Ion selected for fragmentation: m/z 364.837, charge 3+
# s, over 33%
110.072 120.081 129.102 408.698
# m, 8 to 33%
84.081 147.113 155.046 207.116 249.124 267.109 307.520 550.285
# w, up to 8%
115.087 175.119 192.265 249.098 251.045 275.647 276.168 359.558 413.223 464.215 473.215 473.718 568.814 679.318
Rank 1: FEHEHHTR [almost certain]
Calculated monoisotopic mass: 1091.4897 Da
Matched intensity: 68%
Backbone bonds with an ion: 7 of 7
Source protein: Cupin type-2 domain-containing protein (PP_3568, Q88GZ7)
Protein's organism: Pseudomonas putida
Precursor neutral mass: 1091.489 Da
Peak annotations: [(175.119, "y1+"), (276.168, "y2+"), (413.223, "y3+"), (207.116, "y3++"), (550.285, "y4+"), (275.647, "y4++"), (679.318, "y5+"), (408.698, "y6++"), (473.215, "y7++"), (464.215, "y7-H2O++"), (249.124, "a2+"), (249.098, "EH-H2O internal"), (267.109, "EH internal"), (110.072, "immonium H"), (120.081, "immonium F")]

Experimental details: Source species: Pseudomonas putida KT2440. Sample details: strain: PaW85 (KT2440 isogenic); material: whole cells; genotype: truA deletion; medium: M9 glucose + casamino acids; time: mid-log phase. Proteolysis: trypsin. Instrument: LTQ Orbitrap XL.